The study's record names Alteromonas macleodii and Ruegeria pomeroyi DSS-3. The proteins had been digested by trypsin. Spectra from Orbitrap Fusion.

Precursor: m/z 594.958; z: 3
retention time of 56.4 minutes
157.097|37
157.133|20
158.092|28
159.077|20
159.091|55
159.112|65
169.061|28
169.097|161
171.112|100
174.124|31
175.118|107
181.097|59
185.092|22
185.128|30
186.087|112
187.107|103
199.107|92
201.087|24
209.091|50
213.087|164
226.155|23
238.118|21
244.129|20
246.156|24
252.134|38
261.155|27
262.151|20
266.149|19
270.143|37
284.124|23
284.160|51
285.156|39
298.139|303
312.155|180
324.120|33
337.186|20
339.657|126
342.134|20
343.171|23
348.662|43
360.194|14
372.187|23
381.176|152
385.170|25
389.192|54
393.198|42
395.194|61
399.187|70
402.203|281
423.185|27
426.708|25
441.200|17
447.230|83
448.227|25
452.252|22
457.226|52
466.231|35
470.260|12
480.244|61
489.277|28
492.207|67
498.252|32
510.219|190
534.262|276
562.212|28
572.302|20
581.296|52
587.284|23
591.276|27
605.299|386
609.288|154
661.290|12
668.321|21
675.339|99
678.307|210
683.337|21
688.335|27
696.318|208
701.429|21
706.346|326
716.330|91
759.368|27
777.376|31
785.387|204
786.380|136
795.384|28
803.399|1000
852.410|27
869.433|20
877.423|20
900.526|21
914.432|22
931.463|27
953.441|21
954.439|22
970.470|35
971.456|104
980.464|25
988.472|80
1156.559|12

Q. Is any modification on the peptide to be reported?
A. Negative.

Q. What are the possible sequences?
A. PAEPDVSVGQPTASSNAR
Assignment confidence: confident, 99%
Not ruled out: nothing close

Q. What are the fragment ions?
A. y1 +R = 175.118, y2 +A = 246.156, y3 +N = 360.194, y4 +S = 447.230, y5 +S = 534.262, y6 +A = 605.299, y7 +T = 706.346, y8 +P = 803.399, y8^2 = 402.203, y9 +Q = 931.463, y9^2 = 466.231, y10 +G = 988.472, b2 +PA = 169.097, b3 +E = 298.139, b4 +P = 395.194, b5 +D = 510.219, b6 +V = 609.288, b7 +S = 696.318, b8 +V = 795.384, b9 +G = 852.410, b10 +Q = 980.464, y1-17 = 158.092, y3-17 = 343.171, y6-18 = 587.284, y7-18 = 688.335, y8-18 = 785.387, y8-17 = 786.380, y8-18^2 = 393.198, y9-17 = 914.432, y9-18^2 = 457.226, y10-18 = 970.470, y10-17 = 971.456, y12-18 = 1156.559, b5-18 = 492.207, b6-18 = 591.276, b7-18 = 678.307, b8-18 = 777.376, a3 = 270.143, a6 = 581.296, a7 = 668.321, internal-VG = 157.097, internal-AS = 159.077, internal-VS-28 = 159.112, internal-PT-28 = 171.112, internal-PT-18 = 181.097, internal-PD-28 = 185.092, internal-GQ = 186.087, internal-VS = 187.107, internal-PT = 199.107, internal-AE = 201.087, internal-PD = 213.087, internal-SVG = 244.129, internal-VGQ = 285.156, internal-PDV = 312.155, internal-SVGQ = 372.187, internal-PDVS = 399.187, internal-EPDV = 441.200, internal-PDVSV = 498.252

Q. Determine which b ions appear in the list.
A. b2, b3, b4, b5, b6, b7, b8, b9 and b10.

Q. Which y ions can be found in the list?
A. y1, y2, y3, y4, y5, y6, y7, y8, y9 and y10.

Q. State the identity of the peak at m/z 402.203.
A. For m/z 402.203, the assignment is y8^2: the last 8 residues (PTASSNAR), charge 2+.